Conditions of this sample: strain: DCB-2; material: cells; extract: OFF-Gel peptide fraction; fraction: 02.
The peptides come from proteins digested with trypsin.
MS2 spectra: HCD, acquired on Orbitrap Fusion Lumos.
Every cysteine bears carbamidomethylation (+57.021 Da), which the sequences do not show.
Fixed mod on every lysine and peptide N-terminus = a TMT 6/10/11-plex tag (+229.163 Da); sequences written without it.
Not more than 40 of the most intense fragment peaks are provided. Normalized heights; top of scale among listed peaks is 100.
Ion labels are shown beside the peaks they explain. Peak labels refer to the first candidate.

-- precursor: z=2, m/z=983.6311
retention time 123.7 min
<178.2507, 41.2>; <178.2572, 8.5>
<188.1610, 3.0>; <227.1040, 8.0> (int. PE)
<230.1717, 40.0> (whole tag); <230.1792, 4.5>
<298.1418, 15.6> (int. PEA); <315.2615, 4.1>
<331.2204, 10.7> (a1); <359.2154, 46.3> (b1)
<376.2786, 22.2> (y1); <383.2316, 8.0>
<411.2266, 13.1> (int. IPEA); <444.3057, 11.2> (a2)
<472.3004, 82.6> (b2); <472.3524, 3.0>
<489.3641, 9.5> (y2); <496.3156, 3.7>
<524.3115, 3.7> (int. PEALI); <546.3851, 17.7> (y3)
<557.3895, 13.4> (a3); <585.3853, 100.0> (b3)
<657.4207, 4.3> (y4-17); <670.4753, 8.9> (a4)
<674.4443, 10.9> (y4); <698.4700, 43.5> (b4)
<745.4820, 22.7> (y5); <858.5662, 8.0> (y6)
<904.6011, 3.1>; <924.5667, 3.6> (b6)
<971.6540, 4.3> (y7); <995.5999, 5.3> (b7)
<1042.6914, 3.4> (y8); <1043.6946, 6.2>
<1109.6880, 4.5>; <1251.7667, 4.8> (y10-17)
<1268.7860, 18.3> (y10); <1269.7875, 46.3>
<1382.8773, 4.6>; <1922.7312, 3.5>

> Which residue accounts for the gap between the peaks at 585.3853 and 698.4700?
That is a gap of 113.0847, so it matches leucine or isoleucine (L/I) (residue mass 113.0841).

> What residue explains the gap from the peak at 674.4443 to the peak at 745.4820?
A gap of 71.0377 fits alanine (A), residue mass 71.0371.

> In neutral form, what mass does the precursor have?
Using (m/z − 1.00728) × 2, the mass is 1965.248 Da.

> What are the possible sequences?
ELLIPEALIAQGLK
How sure: confident